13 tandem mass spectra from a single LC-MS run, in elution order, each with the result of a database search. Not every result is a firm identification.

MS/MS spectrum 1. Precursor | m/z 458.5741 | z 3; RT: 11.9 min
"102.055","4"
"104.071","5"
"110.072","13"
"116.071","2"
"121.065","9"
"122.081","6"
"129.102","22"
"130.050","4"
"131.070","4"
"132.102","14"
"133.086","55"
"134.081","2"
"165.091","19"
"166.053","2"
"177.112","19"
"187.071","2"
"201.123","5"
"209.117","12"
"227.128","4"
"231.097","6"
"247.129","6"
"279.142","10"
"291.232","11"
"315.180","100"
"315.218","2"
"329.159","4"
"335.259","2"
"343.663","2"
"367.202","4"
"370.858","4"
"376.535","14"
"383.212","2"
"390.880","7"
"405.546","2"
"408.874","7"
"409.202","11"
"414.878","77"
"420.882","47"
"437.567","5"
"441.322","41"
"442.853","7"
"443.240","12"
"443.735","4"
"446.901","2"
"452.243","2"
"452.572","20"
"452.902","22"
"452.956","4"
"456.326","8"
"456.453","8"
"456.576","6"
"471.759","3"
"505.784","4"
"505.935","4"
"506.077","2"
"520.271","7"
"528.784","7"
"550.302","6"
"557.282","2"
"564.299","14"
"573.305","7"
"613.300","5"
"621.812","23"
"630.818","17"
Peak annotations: 132.10 y1, 247.13 y2, 557.28 b4, 279.14 b4++, 343.66 b5++, 471.76 b7++, 528.78 b8++, 564.30 b9++, 621.81 b10++, 520.27 b8-NH3++, 613.30 b10-NH3++, 452.57 prec-H2O+++, 452.90 prec-NH3+++, 102.06 immonium E
Sequences that fit:
#1 RERDEKKNADL 0.90

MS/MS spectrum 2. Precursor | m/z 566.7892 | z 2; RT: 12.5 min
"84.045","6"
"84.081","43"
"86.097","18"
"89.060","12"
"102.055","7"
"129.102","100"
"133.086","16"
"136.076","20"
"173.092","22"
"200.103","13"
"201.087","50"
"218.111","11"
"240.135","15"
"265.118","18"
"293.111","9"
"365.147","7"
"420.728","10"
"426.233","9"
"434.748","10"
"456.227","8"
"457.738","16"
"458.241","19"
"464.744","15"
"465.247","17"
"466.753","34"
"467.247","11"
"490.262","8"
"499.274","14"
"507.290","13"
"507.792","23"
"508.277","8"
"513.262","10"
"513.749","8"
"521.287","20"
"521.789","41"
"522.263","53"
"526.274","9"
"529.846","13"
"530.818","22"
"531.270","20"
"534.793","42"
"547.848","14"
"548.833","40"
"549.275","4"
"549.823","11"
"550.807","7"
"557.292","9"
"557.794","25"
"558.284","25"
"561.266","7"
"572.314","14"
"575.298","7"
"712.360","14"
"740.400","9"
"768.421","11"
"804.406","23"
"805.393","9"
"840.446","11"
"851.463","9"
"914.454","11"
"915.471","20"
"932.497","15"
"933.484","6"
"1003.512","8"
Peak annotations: 218.11 y2, 365.15 y3, 561.27 y5, 804.41 y7, 932.50 y8, 466.75 y8++, 531.27 y9++, 201.09 b2, 572.31 b5, 915.47 b8, 458.24 b8++, 522.26 b9++, 200.10 y2-H2O, 740.40 y7-CH4SO, 499.27 y9-CH4SO++, 513.26 b9-H2O++, 513.75 b9-NH3++, 173.09 a2, 534.79 prec-CH4SO++, 557.79 prec-H2O++, 558.28 prec-NH3++, 84.05 immonium E-H2O, 84.08 immonium K-NH3, 102.06 immonium E
Sequences that fit:
#1 AEKSRPVM(ox)QA 0.90

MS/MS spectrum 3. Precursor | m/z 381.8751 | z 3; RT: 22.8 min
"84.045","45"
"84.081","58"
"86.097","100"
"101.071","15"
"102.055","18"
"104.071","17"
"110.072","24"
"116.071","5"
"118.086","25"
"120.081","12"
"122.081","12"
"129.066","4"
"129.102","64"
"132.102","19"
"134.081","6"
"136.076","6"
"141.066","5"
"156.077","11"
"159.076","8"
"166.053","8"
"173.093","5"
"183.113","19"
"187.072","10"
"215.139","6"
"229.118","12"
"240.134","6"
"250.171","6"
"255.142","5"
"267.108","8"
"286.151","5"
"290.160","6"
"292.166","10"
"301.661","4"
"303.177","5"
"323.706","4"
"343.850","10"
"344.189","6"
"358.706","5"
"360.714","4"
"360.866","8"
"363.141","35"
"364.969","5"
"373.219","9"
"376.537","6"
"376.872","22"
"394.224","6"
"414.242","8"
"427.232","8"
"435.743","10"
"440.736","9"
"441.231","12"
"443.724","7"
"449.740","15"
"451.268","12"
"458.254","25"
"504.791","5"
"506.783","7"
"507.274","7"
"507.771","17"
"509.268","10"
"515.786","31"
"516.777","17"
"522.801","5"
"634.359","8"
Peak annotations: none made
Sequences that fit: no peptide assigned

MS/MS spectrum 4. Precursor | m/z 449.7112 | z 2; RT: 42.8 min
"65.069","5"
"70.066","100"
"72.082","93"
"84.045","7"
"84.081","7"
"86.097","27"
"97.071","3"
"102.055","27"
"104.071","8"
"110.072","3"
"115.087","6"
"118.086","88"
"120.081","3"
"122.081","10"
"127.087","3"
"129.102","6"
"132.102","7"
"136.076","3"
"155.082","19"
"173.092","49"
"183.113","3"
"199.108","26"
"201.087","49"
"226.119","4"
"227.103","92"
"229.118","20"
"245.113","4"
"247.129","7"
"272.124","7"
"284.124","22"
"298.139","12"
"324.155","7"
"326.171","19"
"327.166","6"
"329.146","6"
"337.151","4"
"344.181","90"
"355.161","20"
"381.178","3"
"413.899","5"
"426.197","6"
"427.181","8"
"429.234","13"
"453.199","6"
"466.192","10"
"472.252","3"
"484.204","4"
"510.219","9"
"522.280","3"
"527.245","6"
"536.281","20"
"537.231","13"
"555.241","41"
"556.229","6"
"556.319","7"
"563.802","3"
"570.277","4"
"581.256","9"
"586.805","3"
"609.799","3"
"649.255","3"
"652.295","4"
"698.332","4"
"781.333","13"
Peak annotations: 118.09 y1, 247.13 y2, 344.18 y3, 226.12 b2, 355.16 b3, 484.20 b4, 555.24 b5, 652.30 b6, 781.33 b7, 229.12 y2-H2O, 326.17 y3-H2O, 337.15 b3-H2O, 466.19 b4-H2O, 537.23 b5-H2O, 327.17 a3, 527.25 a5, 173.09 int EA-CO, 199.11 int PE-CO, 201.09 int EA, 227.10 int PE, 298.14 int EAP, 427.18 int EEAP, 70.07 immonium P, 72.08 immonium V, 84.05 immonium E-H2O, 102.06 immonium E
Sequences that fit:
#1 PQEEAPEV 0.90

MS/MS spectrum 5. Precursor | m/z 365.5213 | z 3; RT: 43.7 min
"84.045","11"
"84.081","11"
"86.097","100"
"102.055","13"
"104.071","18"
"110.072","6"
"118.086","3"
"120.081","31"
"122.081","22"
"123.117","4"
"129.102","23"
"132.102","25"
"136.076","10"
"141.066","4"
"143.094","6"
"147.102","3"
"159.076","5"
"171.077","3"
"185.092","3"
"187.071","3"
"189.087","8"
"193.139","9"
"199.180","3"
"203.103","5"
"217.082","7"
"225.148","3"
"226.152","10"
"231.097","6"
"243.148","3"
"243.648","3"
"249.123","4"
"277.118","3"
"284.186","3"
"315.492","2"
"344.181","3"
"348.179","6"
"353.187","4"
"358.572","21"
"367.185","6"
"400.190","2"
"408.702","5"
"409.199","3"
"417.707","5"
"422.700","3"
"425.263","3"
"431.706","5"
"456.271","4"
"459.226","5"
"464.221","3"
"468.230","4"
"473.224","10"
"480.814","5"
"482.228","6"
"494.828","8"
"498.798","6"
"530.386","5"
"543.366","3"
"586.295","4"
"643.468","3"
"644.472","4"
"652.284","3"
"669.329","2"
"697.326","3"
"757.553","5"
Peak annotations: 132.10 y1, 586.30 b5, 367.19 b6++, 431.71 b7++, 482.23 b8++, 344.18 y3-H2O, 422.70 b7-H2O++, 473.22 b8-H2O++, 84.05 immonium E-H2O, 84.08 immonium K-NH3, 86.10 immonium L/I, 102.06 immonium E, 120.08 immonium F
Sequences that fit:
#1 GDRKEFETL 0.75

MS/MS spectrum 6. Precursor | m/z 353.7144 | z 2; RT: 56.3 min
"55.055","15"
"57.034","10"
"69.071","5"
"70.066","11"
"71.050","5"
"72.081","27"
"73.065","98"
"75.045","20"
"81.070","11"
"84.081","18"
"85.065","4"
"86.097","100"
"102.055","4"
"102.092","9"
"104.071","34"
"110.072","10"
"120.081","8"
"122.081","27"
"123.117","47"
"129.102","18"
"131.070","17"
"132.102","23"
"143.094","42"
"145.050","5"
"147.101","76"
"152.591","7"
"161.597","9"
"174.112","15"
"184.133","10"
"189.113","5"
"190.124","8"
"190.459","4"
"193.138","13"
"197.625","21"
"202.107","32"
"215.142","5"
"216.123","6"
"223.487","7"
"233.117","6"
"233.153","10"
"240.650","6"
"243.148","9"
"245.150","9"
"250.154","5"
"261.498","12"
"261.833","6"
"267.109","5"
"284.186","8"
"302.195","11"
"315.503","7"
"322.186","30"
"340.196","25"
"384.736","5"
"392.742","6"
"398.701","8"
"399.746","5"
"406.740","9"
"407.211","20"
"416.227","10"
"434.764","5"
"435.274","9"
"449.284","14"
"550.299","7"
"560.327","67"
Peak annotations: none made
Sequences that fit: no reliable match

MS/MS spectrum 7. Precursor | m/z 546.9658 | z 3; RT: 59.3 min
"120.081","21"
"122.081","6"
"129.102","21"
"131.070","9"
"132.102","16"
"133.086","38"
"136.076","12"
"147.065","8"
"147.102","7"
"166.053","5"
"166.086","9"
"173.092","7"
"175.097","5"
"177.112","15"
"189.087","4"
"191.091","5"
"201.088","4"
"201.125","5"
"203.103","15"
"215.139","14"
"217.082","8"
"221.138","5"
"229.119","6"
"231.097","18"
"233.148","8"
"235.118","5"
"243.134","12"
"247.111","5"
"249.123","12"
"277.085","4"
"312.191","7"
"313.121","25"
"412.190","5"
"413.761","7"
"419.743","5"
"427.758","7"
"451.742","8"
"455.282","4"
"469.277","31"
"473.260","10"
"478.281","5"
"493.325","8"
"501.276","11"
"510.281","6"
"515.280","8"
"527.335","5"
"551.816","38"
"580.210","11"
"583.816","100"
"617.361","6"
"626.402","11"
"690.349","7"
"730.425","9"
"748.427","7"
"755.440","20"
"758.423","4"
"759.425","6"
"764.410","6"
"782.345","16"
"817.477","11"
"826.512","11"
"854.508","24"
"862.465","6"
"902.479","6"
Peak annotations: none made
Sequences that fit: none found

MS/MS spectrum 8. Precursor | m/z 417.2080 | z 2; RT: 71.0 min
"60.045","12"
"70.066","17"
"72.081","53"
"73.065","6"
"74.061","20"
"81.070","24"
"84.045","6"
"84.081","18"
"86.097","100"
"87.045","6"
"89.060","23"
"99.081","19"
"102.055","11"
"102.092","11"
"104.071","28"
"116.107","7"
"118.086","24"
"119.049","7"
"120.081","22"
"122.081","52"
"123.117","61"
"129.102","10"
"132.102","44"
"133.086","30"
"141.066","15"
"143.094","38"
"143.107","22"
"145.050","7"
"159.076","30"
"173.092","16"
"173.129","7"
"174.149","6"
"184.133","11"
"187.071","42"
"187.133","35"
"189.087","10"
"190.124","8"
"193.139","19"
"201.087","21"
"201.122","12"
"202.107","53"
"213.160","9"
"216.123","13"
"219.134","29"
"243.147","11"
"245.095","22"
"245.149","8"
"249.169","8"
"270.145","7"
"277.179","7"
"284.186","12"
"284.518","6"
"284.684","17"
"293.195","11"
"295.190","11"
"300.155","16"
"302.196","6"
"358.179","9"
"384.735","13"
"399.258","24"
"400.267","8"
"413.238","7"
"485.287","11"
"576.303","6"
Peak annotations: none made
Sequences that fit: unidentified

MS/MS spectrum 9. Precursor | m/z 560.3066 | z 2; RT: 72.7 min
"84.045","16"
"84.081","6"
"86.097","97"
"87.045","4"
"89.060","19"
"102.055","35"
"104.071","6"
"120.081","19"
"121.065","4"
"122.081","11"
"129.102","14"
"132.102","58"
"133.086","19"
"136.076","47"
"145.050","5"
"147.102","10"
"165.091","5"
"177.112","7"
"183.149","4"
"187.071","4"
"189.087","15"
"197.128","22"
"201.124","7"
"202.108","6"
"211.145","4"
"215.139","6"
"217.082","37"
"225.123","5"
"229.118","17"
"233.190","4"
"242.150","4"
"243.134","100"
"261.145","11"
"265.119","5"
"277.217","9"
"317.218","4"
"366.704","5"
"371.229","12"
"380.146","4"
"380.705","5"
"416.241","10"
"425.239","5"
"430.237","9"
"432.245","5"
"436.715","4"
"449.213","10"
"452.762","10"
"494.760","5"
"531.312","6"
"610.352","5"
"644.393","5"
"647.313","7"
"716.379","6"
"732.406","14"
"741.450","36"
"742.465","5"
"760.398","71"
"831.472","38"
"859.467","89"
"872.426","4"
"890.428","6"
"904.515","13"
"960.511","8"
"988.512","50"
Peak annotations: 132.10 y1, 261.15 y2, 449.21 b3, 647.31 b5, 760.40 b6, 380.71 b6++, 859.47 b7, 430.24 b7++, 988.51 b8, 494.76 b8++, 243.13 y2-H2O, 265.12 a2, 732.41 a6, 831.47 a7, 960.51 a8, 197.13 int TL-H2O, 201.12 int VE-CO, 215.14 int TL, 229.12 int VE, 84.05 immonium E-H2O, 86.10 immonium L/I, 102.06 immonium E, 136.08 immonium Y
Sequences that fit:
#1 YERPTLVEL 0.85

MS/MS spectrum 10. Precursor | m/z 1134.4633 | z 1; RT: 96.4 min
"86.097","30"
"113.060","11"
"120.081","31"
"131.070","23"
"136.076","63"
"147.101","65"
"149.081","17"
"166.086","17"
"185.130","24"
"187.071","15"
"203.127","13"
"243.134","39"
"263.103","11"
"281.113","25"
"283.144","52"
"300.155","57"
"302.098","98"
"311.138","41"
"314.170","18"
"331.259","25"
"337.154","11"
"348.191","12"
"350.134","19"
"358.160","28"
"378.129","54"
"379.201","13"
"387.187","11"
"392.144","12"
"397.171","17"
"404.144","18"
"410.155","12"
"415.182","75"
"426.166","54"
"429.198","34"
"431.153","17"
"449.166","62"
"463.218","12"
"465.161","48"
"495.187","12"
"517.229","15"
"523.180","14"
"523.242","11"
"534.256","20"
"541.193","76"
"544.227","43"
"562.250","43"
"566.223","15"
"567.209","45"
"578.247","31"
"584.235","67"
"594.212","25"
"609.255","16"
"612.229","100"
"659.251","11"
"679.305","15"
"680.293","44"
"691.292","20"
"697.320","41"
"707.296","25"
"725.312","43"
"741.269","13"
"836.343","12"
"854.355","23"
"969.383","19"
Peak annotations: 166.09 y1, 281.11 y2, 410.16 y3, 523.24 y4, 311.14 b2, 426.17 b3, 541.19 b4, 612.23 b5, 725.31 b6, 854.36 b7, 969.38 b8, 263.10 y2-H2O, 392.14 y3-H2O, 691.29 y6-H2O, 523.18 b4-H2O, 707.30 b6-H2O, 836.34 b7-H2O, 283.14 a2, 584.24 a5, 697.32 a6, 300.16 int DAL, 302.10 int DDA, 314.17 int ALE, 358.16 int LED, 378.13 int FDD, 415.18 int DDAL, 429.20 int DALE, 449.17 int FDDA, 86.10 immonium L/I, 120.08 immonium F, 136.08 immonium Y
Sequences that fit:
#1 YFDDALEDF 0.98

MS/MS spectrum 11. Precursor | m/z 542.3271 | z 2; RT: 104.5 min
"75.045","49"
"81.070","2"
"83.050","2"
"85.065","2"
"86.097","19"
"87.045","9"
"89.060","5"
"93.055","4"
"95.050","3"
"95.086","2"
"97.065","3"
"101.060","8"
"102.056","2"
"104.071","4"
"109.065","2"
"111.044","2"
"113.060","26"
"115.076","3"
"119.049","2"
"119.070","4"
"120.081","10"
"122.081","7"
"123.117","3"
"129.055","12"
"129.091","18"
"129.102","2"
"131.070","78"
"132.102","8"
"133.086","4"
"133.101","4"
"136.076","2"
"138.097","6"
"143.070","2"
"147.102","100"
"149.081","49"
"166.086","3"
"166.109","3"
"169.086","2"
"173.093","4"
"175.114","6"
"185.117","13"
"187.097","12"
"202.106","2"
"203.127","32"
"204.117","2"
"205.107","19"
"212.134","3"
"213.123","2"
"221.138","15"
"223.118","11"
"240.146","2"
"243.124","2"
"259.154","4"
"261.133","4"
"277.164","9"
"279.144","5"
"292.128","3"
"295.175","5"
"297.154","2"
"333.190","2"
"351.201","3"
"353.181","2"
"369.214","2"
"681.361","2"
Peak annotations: none made
Sequences that fit: no peptide assigned

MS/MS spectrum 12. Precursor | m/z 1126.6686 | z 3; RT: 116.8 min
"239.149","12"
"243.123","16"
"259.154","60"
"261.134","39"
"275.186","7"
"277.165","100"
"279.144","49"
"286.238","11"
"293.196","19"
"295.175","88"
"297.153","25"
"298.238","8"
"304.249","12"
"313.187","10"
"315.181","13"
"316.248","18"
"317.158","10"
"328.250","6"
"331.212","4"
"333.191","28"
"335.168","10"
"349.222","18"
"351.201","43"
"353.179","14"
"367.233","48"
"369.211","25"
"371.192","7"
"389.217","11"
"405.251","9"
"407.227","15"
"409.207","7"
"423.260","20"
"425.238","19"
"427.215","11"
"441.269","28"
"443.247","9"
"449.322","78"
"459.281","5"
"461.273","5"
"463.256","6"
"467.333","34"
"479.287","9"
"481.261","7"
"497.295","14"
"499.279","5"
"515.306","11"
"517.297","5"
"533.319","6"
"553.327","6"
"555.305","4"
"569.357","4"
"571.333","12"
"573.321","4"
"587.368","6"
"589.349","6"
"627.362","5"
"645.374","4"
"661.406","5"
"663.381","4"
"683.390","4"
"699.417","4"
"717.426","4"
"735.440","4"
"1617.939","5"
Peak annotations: none made
Sequences that fit: no confident match

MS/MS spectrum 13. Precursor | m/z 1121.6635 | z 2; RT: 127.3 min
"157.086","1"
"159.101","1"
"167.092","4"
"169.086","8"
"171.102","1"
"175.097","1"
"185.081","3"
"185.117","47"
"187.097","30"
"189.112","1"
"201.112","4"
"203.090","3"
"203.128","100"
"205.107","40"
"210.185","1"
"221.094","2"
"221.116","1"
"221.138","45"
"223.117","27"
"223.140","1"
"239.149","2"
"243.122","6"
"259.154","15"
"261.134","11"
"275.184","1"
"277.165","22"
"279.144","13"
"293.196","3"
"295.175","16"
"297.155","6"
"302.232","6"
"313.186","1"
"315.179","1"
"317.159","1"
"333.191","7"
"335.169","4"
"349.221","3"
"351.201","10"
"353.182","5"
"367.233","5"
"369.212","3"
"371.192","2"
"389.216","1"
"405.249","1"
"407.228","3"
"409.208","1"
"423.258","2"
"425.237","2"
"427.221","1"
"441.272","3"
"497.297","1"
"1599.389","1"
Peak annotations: none made
Sequences that fit: unassigned

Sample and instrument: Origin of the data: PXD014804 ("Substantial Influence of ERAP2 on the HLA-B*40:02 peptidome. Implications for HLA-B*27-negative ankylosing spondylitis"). The sample was taken from Homo sapiens. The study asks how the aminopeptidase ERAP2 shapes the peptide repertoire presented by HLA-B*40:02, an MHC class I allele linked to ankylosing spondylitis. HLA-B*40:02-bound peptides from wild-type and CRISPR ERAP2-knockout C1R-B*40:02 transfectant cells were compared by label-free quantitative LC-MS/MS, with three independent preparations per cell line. Sample details: strain: HMy2.C1R transfected with HLA-B*40:02; material: B lymphoblastoid cells; extract: HLA class I-bound peptides (W6/32 immunoaffinity, acid elution). No protease was used to prepare these peptides. Tandem mass spectra were obtained on Q Exactive by means of HCD fragmentation.